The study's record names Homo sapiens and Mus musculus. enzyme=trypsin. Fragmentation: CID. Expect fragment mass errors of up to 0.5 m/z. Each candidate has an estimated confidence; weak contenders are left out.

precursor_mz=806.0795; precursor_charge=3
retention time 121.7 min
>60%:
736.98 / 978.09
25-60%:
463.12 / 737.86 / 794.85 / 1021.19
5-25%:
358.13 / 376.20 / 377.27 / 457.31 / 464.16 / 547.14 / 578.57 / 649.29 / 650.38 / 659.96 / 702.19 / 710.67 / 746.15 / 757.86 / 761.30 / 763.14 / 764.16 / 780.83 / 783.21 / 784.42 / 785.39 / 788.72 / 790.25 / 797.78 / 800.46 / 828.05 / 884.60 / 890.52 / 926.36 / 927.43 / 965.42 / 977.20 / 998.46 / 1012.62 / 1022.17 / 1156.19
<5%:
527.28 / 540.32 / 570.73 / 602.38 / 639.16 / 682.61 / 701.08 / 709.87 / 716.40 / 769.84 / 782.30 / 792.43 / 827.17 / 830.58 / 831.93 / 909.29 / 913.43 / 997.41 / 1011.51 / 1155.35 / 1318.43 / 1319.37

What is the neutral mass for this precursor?
That works out to 2415.217 Da: (m/z − 1.00728) × 3.

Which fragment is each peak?
736.98,b12-H2O 2+
463.12,y2
1021.19,b16 2+ or y16-H2O 2+
926.36,y5
376.20,y1
649.29,y3
927.43,y5 M+1
710.67,b11 2+
464.16,y2 M+1
578.57,b9 2+
358.13,b1
650.38,y3 M+1
913.43,b7
1318.43,b10
1319.37,b10 M+1
1155.35,b9
997.41,y6

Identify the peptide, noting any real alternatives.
{"(tmt)-QPGESNALEYTAYNWSK(tmt)": "high, 99%"}

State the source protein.
Dedicator of cytokinesis protein 9 (Dock9, Q8BIK4, Mus musculus), residues 27 to 43.

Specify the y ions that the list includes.
y1, y2, y3, y5 and y6.

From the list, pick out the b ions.
b1, b7, b9, b10 and b11.

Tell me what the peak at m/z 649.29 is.
The annotation at m/z 649.29 is y3, which stands for the last 3 residues (WSK), charge 1+.